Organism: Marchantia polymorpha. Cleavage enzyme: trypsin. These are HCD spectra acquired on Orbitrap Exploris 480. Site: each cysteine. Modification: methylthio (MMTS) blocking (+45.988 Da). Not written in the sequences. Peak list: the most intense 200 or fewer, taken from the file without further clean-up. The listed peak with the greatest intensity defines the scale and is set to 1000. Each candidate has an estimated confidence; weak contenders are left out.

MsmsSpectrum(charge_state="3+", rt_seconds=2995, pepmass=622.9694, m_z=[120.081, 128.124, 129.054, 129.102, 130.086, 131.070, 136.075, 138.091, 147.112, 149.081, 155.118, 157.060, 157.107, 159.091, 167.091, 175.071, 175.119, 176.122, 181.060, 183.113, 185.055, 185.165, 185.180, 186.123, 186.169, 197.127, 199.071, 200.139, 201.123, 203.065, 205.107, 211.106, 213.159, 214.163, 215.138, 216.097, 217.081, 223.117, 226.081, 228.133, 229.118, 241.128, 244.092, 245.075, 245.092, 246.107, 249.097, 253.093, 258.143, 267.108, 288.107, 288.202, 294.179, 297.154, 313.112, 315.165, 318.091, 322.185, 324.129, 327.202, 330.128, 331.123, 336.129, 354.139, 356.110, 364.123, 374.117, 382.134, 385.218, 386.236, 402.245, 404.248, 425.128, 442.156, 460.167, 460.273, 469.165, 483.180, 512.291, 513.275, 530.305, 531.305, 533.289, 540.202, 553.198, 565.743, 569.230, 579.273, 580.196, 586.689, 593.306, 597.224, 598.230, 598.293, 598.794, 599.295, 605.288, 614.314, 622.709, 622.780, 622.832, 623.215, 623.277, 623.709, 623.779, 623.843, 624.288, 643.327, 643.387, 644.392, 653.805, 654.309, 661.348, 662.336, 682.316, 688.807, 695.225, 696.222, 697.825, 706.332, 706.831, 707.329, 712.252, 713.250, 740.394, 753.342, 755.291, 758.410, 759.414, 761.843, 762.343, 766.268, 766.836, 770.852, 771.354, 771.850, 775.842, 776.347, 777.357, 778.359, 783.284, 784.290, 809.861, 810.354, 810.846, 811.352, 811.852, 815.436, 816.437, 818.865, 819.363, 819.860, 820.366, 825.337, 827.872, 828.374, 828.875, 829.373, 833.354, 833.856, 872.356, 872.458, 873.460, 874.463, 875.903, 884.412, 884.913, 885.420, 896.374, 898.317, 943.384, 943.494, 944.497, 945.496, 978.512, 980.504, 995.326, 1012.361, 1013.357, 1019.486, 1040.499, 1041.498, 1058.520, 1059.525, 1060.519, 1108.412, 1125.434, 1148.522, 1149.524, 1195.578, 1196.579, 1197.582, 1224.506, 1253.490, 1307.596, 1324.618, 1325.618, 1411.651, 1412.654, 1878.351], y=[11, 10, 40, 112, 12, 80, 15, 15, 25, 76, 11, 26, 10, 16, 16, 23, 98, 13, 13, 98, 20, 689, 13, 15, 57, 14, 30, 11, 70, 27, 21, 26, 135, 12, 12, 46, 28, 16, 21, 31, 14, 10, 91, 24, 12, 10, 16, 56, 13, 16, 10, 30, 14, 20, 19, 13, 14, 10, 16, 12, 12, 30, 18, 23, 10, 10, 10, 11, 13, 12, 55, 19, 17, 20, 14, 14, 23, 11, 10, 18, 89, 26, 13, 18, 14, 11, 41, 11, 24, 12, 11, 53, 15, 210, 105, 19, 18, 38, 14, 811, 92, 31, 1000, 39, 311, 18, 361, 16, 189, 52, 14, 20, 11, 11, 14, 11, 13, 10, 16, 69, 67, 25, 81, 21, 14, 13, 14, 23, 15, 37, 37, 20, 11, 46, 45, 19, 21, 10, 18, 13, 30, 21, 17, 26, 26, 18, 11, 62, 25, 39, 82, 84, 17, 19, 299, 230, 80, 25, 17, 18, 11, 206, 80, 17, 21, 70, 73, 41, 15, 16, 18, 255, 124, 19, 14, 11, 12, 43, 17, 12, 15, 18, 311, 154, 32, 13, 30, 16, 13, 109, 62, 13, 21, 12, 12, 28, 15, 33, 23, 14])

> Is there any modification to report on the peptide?
No.

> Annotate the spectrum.
157.107: y1-H2O
175.119: y1
176.122: y1 iso1
185.165: a2
186.169: a2 iso1
199.071: ES-H2O internal
200.139: IN-CO internal
201.123: DI-CO internal
213.159: b2
214.163: b2 iso1
216.097: NE-CO internal
217.081: ES internal
226.081: NE-H2O internal
228.133: IN internal
229.118: DI internal
244.092: NE internal
249.097: EH-H2O internal
253.093: HD internal
267.108: EH internal
288.202: y2
313.112: NES-H2O internal
324.129: HDA internal
327.202: b3
331.123: NES internal
336.129: SEH-H2O internal
354.139: SEH internal
364.123: EHD-H2O internal
382.134: EHD internal
385.218: y3-NH3
402.245: y3
460.167: NESE internal
469.165: SEHD internal
483.180: ESEH internal
512.291: y4-H2O
513.275: y4-NH3
530.305: y4
531.305: y4 iso1
598.293: y11²⁺
598.794: y11²⁺ iso1
599.295: y11²⁺ iso2
643.387: y5
644.392: y5 iso1
653.805: y12-H2O²⁺
654.309: b6-H2O
706.332: y13²⁺
706.831: y13²⁺ iso1
707.329: y13²⁺ iso2
758.410: y6
759.414: y6 iso1
761.843: y14-H2O²⁺
762.343: y14-H2O²⁺ iso1
770.852: y14²⁺
771.354: y14²⁺ iso1
771.850: y14²⁺ iso2
815.436: y7
816.437: y7 iso1
818.865: y15-H2O²⁺
819.363: y15-NH3²⁺
819.860: y15-NH3²⁺ iso1
820.366: y15-NH3²⁺ iso2
827.872: y15²⁺
828.374: y15²⁺ iso1
828.875: y15²⁺ iso2
829.373: y15²⁺ iso3
872.458: y8
873.460: y8 iso1
874.463: y8 iso2
875.903: y16-NH3²⁺
884.412: y16²⁺
884.913: y16²⁺ iso1
885.420: y16²⁺ iso2
943.494: y9
944.497: y9 iso1
945.496: y9 iso2
1041.498: y10-NH3
1058.520: y10
1059.525: y10 iso1
1060.519: y10 iso2
1195.578: y11
1196.579: y11 iso1
1197.582: y11 iso2
1224.506: b12
1307.596: y12-NH3
1324.618: y12
1325.618: y12 iso1
1411.651: y13
1412.654: y13 iso1

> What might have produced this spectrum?
VINESEHDAGGDIQNLR
Estimated confidence: 99%
Could also be: none found

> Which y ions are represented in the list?
y1, y2, y3, y4, y5, y6, y7, y8, y9, y10, y11, y12, y13, y14, y15 and y16.

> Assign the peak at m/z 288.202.
Ion: y2. m/z: 288.202. Corresponds to the last 2 residues (LR), charge 1+.

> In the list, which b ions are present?
b2, b3 and b12.